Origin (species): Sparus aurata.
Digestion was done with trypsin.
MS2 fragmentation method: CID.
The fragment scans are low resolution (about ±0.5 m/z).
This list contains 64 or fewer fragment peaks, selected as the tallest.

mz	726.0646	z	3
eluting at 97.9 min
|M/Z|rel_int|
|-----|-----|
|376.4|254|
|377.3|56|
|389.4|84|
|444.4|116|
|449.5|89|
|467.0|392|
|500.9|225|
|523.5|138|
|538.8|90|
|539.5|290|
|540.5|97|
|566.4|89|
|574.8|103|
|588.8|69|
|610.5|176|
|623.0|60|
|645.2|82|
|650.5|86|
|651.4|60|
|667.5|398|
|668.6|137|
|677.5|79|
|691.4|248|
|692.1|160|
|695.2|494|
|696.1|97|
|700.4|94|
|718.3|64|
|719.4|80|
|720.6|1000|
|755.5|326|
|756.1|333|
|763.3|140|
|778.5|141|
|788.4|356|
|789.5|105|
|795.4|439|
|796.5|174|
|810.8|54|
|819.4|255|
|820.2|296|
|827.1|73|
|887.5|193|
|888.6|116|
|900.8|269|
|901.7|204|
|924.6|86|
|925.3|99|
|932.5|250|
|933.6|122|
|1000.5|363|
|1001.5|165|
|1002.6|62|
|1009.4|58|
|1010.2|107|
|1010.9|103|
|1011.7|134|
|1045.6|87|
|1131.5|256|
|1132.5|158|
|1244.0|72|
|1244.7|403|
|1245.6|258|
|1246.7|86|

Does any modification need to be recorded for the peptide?
Yes. Modification entry: a TMT 6/10/11-plex tag on the N-terminus and a TMT 6/10/11-plex tag on K14.

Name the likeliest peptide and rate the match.
[TMT6plex]-VSQEDVLMLHQQYK[TMT6plex]
Est. probability: 99%
Other possibilities: none

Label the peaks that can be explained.
376.4	y1
377.3	y1 M+1
467.0	y5 2+
500.9	b7 2+
523.5	y6 2+
539.5	y2
540.5	y2 M+1
566.4	b8 2+
588.8	y7 2+
623.0	b9 2+
667.5	y3
668.6	y3 M+1
691.4	b10 2+
695.2	y9 2+
755.5	b11 2+
778.5	y4-NH3
788.4	b5
789.5	b5 M+1
795.4	y4
796.5	y4 M+1
819.4	b12 2+
887.5	b6
888.6	b6 M+1
900.8	b13 2+
924.6	y13 2+
932.5	y5
933.6	y5 M+1
1000.5	b7
1001.5	b7 M+1
1045.6	y6
1244.7	b9
1245.6	b9 M+1

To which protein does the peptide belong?
Proteasome subunit beta (PSMB5, A0A671X116), residues 275 to 288.

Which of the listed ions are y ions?
y1, y2, y3, y4, y5, y6, y7, y9 and y13.

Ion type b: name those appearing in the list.
b5, b6, b7, b8, b9, b10, b11, b12 and b13.